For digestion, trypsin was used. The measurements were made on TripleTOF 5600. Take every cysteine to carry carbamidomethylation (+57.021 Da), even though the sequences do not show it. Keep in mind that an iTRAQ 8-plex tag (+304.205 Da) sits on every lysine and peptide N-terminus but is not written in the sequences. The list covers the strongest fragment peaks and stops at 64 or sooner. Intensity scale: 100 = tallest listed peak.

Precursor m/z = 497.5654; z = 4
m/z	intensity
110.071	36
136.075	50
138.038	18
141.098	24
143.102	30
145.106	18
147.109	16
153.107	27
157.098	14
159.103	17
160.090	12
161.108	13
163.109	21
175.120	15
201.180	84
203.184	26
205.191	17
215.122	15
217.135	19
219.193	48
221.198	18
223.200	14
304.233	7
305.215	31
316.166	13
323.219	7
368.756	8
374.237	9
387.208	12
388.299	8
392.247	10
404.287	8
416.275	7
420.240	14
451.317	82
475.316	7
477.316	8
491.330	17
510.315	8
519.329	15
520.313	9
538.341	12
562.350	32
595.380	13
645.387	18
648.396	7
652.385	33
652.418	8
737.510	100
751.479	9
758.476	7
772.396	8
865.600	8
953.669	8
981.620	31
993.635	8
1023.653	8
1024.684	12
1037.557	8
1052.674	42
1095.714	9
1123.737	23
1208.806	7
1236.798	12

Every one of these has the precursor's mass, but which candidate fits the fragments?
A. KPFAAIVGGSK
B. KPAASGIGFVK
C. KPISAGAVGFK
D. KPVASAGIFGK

Final answer: A, KPFAAIVGGSK.

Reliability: almost certain, 99%
What each peak is: 451.32 (y(1)); 538.34 (y(2)); 595.38 (y(3)); 652.39 (y(4)); 737.51 (b(1)); 981.62 (b(3)); 491.33 (b(3)++); 1052.67 (b(4)); 562.35 (b(5)++); 1236.80 (b(6)); 316.17 (internal PFA)